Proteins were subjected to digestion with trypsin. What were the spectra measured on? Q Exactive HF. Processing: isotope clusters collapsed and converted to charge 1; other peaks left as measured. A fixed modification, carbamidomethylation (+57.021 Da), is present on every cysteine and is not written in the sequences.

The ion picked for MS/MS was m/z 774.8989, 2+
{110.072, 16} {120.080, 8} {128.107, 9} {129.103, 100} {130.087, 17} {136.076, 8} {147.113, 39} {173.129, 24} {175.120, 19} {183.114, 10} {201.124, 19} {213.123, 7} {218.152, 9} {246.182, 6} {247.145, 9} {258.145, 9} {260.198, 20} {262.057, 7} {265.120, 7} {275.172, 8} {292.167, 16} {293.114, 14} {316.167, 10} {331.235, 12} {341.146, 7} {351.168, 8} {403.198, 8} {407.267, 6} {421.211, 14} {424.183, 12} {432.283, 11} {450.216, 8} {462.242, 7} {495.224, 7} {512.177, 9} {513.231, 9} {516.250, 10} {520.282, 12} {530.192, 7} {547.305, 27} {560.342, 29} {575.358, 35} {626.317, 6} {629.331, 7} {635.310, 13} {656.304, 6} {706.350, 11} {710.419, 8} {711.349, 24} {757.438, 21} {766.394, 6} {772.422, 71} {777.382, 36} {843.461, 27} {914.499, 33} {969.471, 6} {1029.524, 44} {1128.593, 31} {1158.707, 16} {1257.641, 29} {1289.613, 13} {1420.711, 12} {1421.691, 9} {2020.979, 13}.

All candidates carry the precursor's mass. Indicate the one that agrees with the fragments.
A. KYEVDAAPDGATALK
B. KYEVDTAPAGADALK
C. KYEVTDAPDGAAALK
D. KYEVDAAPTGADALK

A: KYEVDAAPDGATALK. Number of matched b and y ions: 20 for A, 14 for B, 12 for C and 18 for D.

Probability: 99%
Ion assignments:
y1-18 129.103
y1-17 130.087
imm(Y) 136.076
y1 147.113
y2 260.198
int(YE-28) 265.120
b2 292.167
int(YE) 293.114
y3 331.235
int(APDG) 341.146
b3-18 403.198
b3 421.211
y4 432.283
int(PDGATA) 513.231
b4 520.282
y6 560.342
y13^2 629.331
b5 635.310
b6 706.350
parent-17^2 766.394
y8 772.422
b7 777.382
y9 843.461
y10 914.499
y11 1029.524
y12 1128.593
y13 1257.641
b13 1289.613
y14 1420.711